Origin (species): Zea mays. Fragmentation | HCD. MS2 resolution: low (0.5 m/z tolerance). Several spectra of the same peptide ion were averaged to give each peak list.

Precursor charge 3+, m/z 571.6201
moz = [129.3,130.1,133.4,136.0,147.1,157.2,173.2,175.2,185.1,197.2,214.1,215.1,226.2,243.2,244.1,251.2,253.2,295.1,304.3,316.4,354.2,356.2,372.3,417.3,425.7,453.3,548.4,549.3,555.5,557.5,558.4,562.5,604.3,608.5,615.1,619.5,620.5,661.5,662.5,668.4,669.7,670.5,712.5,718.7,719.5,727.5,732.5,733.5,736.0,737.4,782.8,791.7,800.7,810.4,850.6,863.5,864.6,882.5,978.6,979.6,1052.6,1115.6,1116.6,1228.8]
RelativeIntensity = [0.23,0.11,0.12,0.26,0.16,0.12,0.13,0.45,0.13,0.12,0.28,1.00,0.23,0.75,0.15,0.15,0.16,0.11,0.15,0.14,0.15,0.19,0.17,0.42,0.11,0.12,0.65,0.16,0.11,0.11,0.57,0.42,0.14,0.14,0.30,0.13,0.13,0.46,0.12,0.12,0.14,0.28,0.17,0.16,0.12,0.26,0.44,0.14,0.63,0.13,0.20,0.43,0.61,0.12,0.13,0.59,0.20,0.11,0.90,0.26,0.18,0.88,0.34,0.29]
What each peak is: {"y1": 175.2, "y2": 304.3, "y3": 417.3, "y4": 548.4, "y5": 661.5, "y6": 732.5, "y7": 863.5, "y8": 978.6, "y9": 1115.6, "y9(2+)": 558.4, "y10": 1228.8, "y10(2+)": 615.1, "y11(3+)": 453.3, "y12(2+)": 736.0, "y13(2+)": 800.7, "b2": 243.2, "b7": 850.6, "b7(2+)": 425.7, "b9": 1052.6, "y1-H2O": 157.2, "a2": 215.1, "y4 iso1": 549.3, "y5 iso1": 662.5, "y6 iso1": 733.5, "y7 iso1": 864.6, "y8 iso1": 979.6, "y9 iso1": 1116.6}
Top hit: LENQLHDMALMIER
P(correct): 0.99
Mods: none; Molecular formula: C72H121N21O23S2; Calculated monoisotopic mass: 1711.8386 Da